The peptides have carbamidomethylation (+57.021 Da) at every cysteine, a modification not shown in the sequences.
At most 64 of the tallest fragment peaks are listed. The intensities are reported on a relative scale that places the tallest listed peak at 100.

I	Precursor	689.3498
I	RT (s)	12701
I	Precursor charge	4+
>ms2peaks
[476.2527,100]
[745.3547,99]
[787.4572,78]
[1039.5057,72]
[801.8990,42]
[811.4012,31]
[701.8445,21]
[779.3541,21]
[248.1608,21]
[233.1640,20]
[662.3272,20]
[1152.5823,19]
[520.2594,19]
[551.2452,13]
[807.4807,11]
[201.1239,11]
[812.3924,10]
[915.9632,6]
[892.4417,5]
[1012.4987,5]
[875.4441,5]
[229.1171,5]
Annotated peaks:
248.1608: y2 +TK
476.2527: y4 +PM
662.3272: y5 +W
875.4441: y7 +NV
1012.4987: y8 +H
701.8445: y12^2+
745.3547: y13^2+ +S
801.8990: y14^2+ +L
915.9632: y16^2+ +DL
811.4012: b7
1039.5057: b9 +LD
520.2594: b9^2+
1152.5823: b10 +L
233.1640: a2
201.1239: internal LS
229.1171: internal LD
Best hit: FLKN[+0.9840]GSYLDLLSSTTTHNVWPMTK
Estimated confidence: likely, 80%
Precursor neutral mass: 2753.370 Da

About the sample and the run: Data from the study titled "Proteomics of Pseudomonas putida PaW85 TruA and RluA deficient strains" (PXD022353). Species sampled: Pseudomonas putida KT2440. Experimental condition: strain: PaW85 (KT2440 isogenic); material: whole cells; genotype: rluA deletion; medium: M9 glucose + casamino acids; time: mid-log phase. The peptides come from proteins digested with trypsin. The peptides were measured on LTQ Orbitrap XL.